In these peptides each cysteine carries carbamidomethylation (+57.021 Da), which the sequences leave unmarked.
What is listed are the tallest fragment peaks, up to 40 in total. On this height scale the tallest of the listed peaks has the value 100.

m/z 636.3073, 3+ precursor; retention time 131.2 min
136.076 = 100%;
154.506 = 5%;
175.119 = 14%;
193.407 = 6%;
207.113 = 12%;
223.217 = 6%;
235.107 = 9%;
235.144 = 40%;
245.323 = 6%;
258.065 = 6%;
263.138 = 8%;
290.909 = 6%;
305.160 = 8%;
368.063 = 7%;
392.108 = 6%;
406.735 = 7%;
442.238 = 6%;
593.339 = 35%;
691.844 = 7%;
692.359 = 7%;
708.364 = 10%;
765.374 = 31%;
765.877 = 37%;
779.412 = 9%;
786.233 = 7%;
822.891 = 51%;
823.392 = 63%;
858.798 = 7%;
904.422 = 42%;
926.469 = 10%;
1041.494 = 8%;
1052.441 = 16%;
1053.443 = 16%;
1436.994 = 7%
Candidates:
#1 VYDFNARDFADALSFR, probability 0.99
Molecular formula: C87H123N23O26
Error: -0.5 ppm
Explained intensity: 80%
Bonds covered: 10 of 15
Protein: L-2-hydroxyglutarate dehydrogenase, mitochondrial (L2HGDH, A0A671X3U8)
Location: 349-364
Measured neutral mass: 1905.900 Da
Residues the ladder does not order: N5-R7, A12-F15
Peak labels: 136.076 Y immonium, 175.119 y1, 207.113 internal SF-CO, 235.107 internal SF, 235.144 a2, 263.138 b2, 305.160 y2-NH3, 593.339 y5, 691.844 y12++, 708.364 y6, 765.374 y13++, 765.877 y13++ isotope, 779.412 y7, 822.891 y14++, 823.392 y14++ isotope, 904.422 y15++, 926.469 y8, 1041.494 y9

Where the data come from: The sample material stems from Sparus aurata. Recorded for this sample: material: liver; trial: overcrowding; time: 54 days. enzyme=trypsin. The experiment used Q Exactive as its mass spectrometer.